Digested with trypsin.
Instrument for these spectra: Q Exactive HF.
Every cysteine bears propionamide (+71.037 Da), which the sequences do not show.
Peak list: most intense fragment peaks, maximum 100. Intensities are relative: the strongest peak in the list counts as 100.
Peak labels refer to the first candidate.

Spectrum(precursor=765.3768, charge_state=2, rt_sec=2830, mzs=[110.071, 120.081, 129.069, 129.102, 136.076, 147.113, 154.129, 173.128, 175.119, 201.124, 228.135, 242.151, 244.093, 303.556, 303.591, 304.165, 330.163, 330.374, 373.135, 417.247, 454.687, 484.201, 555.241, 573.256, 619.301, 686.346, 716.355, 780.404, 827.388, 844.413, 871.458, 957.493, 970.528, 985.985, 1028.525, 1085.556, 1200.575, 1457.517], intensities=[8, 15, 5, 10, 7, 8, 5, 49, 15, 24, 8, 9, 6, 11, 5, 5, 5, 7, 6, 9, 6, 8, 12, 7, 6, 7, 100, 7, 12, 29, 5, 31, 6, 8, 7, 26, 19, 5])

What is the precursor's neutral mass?
1528.739 Da, where the mass equals 2 times (m/z − 1.00728).

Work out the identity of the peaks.
175.12 y1 | 304.17 y2 | 417.25 y3 | 619.30 y5 | 716.36 y6 | 844.41 y7 | 957.49 y8 | 1028.53 y9 | 1085.56 y10 | 1200.58 y11 | 201.12 b2 | 330.16 b3 | 573.26 b6 | 686.35 b7 | 827.39 y7-NH3 | 484.20 b5-H2O | 555.24 b6-H2O | 173.13 a2 | 242.15 internal LQ | 244.09 internal N[Deamidated]GA | 373.14 internal EN[Deamidated]GA

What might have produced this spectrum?
  SLEN[Deamidated]GALQPSDLER - 0.99

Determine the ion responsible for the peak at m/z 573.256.
It is b6 at m/z 573.256: the first 6 residues (SLENGA), charge 1+.

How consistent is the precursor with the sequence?
Expected m/z 765.3757; deviation +1.4 ppm.

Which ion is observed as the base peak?
At m/z 716.355: y6, corresponding to the last 6 residues (PSDLER), charge 1+.